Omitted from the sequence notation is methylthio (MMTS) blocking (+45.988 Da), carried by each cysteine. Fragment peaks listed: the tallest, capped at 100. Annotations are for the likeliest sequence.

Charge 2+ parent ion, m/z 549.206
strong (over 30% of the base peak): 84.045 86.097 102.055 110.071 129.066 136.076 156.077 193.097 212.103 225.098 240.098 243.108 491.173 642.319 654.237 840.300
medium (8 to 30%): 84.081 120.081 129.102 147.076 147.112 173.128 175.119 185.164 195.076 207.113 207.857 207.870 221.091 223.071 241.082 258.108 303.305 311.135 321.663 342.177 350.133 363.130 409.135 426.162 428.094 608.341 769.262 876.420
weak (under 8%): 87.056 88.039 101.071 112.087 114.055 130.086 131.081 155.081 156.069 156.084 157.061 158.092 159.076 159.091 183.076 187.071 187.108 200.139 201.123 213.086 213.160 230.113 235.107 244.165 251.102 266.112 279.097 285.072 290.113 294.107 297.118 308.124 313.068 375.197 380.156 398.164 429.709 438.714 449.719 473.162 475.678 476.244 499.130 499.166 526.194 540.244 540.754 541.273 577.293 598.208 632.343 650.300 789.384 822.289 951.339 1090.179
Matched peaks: 156.077 y1, 243.108 y2, 342.177 y3, 491.173 y4, 654.237 y5, 769.262 y6, 840.300 y7, 258.108 b2, 225.098 y2-H2O, 473.162 y4-H2O, 822.289 y7-H2O, 951.339 y8-NH3, 475.678 y8-H2O^2, 240.098 b2-H2O, 241.082 b2-NH3, 311.135 b3-H2O, 426.162 b4-H2O, 102.055 a1, 230.113 a2, 159.076 int(AD-CO), 187.071 int(AD), 187.108 int(VS), 251.102 int(DY-CO), 279.097 int(DY), 285.072 int(YC-CO), 313.068 int(YC), 350.133 int(ADY), 428.094 int(DYC), 499.130 int(ADYC), 499.166 int(YCVS), 84.045 immonium E-H2O, 88.039 immonium D, 101.071 immonium Q, 110.071 immonium H, 136.076 immonium Y
First choice: EQADYCVSH
Confidence: 0.99
Mods: only the fixed ones
Molecular formula: C44H64N12O17S2
Theoretical neutral mass: 1096.3954 Da
Cleavages seen: 7 of 8
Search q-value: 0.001
Species: Mus musculus
Precursor neutral mass: 1096.397 Da

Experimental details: The sample was obtained from Mus musculus. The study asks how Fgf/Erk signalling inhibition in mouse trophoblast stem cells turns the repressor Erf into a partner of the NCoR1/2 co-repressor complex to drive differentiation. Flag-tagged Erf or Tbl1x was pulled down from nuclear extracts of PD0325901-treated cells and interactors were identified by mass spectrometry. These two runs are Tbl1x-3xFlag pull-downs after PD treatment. Sample details: strain: TSGFP trophoblast stem cell line; material: trophoblast stem cells; genotype: Tbl1x-3xFlag overexpression; treatment: PD0325901; dose: 3 µM; extract: anti-FLAG co-immunoprecipitation of nuclear extract, on-bead digest; method: Q Exactive HF. Proteins were digested with trypsin. MS2 fragmentation method: HCD.